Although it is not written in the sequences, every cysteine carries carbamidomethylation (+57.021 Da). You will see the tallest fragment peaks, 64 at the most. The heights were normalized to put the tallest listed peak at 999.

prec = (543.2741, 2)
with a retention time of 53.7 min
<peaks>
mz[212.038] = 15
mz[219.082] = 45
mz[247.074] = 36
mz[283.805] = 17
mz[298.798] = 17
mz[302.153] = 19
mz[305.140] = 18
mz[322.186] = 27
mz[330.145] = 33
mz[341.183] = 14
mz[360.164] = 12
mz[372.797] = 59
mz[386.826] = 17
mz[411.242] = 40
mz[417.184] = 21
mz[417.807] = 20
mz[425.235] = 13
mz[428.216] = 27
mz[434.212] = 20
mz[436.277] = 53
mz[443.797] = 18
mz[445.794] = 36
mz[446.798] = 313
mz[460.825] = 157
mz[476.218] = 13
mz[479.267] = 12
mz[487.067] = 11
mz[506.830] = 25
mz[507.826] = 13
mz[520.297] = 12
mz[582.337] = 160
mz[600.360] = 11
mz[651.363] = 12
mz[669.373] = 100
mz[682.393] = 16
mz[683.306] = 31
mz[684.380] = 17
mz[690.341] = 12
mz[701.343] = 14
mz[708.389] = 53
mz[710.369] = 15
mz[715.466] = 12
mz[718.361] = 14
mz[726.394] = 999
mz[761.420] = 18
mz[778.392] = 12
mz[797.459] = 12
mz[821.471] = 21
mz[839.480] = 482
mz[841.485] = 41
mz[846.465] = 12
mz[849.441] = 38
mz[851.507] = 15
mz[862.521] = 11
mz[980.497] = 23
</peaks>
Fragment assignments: 322.186 [y2+ +FR], 582.337 [y4+ +FL], 669.373 [y5+ +S], 726.394 [y6+ +G], 839.480 [y7+ +L], 247.074 [b2+ +DM], 360.164 [b3+ +L], 417.184 [b4+ +G], 651.363 [y5-H2O+], 708.389 [y6-H2O+], 821.471 [y7-H2O+], 411.242 [y7-H2O++], 219.082 [a2+], 302.153 [int. MLG]
First choice: DMLGSFLFR
Certainty: near certain, 99%
Other contenders: none
Theoretical neutral mass: 1084.5376 Da
Bonds covered: 5 of 8
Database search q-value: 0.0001
Observed mass: 1084.534 Da

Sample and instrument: Origin (species): Flavobacterium johnsoniae. The protease here was trypsin. Mass spectrometer used: timsTOF Pro.